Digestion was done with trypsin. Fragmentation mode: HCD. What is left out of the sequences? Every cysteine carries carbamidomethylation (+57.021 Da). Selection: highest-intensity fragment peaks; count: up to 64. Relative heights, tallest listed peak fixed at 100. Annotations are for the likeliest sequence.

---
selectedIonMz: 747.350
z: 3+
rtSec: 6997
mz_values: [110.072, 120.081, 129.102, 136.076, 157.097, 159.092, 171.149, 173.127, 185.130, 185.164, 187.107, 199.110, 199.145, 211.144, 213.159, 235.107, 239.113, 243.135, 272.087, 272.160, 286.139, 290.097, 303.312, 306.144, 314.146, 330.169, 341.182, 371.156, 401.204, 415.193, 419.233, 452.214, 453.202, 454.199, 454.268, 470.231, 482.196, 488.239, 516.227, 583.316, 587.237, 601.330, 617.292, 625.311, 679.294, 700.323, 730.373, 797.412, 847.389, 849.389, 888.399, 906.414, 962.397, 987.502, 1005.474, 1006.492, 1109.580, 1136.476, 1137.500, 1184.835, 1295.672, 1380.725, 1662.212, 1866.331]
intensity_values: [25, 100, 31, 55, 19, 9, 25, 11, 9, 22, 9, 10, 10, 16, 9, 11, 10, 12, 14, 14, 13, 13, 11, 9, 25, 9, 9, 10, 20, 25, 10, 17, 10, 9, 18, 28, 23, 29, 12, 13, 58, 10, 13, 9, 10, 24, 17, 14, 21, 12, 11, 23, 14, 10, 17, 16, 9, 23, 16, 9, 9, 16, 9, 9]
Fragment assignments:
314.146,y3+ +HAS
415.193,y4+ +T
587.237,y6+ +GD
700.323,y7+ +L
847.389,y8+ +F
1136.476,y11+ +SSD
157.097,b2+ +GV
906.414,b9+
1005.474,b10+ +V
516.227,y10-H2O++
888.399,b9-H2O+
129.102,a2+
171.149,VV-CO internal
185.164,VL-CO internal
187.107,VS internal
199.145,VV internal
213.159,VL internal
239.113,TH internal
272.087,SSD-H2O internal
286.139,DAV internal
290.097,SSD internal
110.072,immonium H
120.081,immonium F
136.076,immonium Y
Top candidate: GVLGYTEDAVVSSDFLGDTHAS
Conf.: high
Modified residues: none; Molecular formula: C97H146N24O37; Cleavages seen: 9 of 21; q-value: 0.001; Neutral mass: 2239.028 Da; Stretches of unproven order: G1-V2, L3-A9, S12-D14, G17-D18, H20-S22